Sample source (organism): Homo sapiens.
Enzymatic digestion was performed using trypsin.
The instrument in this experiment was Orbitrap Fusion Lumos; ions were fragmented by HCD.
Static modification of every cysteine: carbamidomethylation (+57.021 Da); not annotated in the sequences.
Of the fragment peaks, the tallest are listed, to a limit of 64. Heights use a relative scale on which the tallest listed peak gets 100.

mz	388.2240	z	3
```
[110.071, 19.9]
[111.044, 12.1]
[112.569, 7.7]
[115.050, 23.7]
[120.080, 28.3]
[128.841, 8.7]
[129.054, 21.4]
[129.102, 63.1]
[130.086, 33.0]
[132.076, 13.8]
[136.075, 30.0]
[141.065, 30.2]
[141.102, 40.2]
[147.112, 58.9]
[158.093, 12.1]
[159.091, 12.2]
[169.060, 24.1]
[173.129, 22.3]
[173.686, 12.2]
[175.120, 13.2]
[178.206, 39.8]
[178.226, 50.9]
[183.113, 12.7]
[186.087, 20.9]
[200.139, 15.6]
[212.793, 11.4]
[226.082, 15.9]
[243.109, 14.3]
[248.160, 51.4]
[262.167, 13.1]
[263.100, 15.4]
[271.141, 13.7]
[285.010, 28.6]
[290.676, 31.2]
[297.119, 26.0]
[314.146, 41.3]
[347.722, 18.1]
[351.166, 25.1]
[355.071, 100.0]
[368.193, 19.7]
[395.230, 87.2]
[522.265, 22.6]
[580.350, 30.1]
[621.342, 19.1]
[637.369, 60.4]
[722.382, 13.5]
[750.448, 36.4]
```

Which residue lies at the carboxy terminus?
Lysine, symbol K.

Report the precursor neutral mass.
Using (m/z − 1.00728) × 3, the mass is 1161.650 Da.

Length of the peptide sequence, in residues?
Residues: 9.

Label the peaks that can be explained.
y3: 395.23
y1-18: 129.10
y4: 637.37
y1: 147.11
y2: 248.16
b3: 314.15
y5: 750.45
y1-17: 130.09
imm F: 120.08
b3-17: 297.12
b2-17: 169.06
b2: 186.09
a2: 158.09

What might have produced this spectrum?
- ANQVLK[+114.0429]FTK (confidence 0.99)

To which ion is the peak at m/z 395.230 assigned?
mz=395.230; ion=y3; description=the last 3 residues (FTK), charge 1+

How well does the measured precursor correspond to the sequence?
Error in ppm: -0.4 (calculated m/z 388.2241).